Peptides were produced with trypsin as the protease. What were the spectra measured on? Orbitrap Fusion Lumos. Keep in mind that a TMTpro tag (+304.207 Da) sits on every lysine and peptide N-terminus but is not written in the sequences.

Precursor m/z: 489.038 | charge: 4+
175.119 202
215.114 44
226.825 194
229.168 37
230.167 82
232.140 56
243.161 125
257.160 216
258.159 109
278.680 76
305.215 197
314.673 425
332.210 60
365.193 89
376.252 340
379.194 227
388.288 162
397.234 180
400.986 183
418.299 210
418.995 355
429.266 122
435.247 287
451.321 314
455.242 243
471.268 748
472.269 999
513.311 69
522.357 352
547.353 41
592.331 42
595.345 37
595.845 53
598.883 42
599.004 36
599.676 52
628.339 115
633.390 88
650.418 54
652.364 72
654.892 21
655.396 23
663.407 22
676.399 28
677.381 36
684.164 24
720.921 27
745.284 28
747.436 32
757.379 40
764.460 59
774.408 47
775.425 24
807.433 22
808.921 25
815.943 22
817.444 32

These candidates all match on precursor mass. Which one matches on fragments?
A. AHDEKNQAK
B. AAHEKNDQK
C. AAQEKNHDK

A, AHDEKNQAK. Series b and y, matched ions: 18 for A, 2 for B and 3 for C.

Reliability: 0.99
Assignments: 257.160 -> b2(2+), 305.215 -> tag ion, 314.673 -> b3(2+), 376.252 -> b1, 379.194 -> b4(2+), 397.234 -> b5(3+), 435.247 -> b6(3+), 451.321 -> y1, 513.311 -> b2, 522.357 -> y2, 595.345 -> b5(2+), 595.845 -> b5(2+) iso1, 598.883 -> y5(2+), 628.339 -> b3, 633.390 -> y3-NH3, 650.418 -> y3, 652.364 -> b6(2+), 654.892 -> y6-NH3(2+), 655.396 -> y6-NH3(2+) iso1, 663.407 -> y6(2+), 676.399 -> internal-EKN, 677.381 -> internal-DEK, 720.921 -> y7(2+), 747.436 -> y4-NH3, 757.379 -> b4, 764.460 -> y4